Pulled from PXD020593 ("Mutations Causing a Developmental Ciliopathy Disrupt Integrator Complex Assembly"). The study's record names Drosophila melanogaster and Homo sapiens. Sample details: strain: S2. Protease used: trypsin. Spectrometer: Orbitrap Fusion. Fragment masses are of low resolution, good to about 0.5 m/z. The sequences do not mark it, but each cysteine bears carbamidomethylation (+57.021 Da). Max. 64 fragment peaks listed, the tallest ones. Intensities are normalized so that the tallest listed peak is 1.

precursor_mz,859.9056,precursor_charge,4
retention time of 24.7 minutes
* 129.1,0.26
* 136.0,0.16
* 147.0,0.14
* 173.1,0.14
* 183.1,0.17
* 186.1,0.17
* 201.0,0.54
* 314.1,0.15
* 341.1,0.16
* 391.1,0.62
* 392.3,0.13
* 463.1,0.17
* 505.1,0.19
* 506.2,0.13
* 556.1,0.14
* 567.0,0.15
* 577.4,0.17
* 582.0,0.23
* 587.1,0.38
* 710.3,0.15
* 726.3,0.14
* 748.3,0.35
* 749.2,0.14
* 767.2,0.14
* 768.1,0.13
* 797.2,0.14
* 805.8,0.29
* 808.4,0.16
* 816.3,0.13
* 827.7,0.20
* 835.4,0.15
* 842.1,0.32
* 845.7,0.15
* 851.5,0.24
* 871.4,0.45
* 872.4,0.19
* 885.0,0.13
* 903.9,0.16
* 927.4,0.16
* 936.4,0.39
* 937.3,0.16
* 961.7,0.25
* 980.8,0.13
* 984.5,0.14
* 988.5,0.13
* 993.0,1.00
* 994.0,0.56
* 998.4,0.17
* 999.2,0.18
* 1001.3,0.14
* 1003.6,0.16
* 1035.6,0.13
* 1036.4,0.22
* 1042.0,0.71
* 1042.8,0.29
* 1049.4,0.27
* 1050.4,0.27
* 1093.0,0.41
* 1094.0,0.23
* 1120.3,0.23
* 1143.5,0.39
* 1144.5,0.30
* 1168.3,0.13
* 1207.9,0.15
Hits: {"EALPSGPQDQGATSINEMDTELDRDAQAIHAR": "fairly confident"}
Mods: none
Elemental formula: C140H226N44O55S
Theoretical neutral mass: 3435.5961 Da
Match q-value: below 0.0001
Order taken from the database: E1-A2, P4-G6, P7-Q10, G11-T13, M18-R32
Interpreted peaks: a2+ 173.1, b2-H2O+ 183.1, b2+ 201.0, b3+ 314.1, y7-H2O+ or y13++ 748.3, y15++ 871.4, y16++ 936.4, y26+++ 961.7, y17++ 993.0, y29+++ 1042.0, y18++ 1049.4, y19++ 1093.0, y22++ 1207.9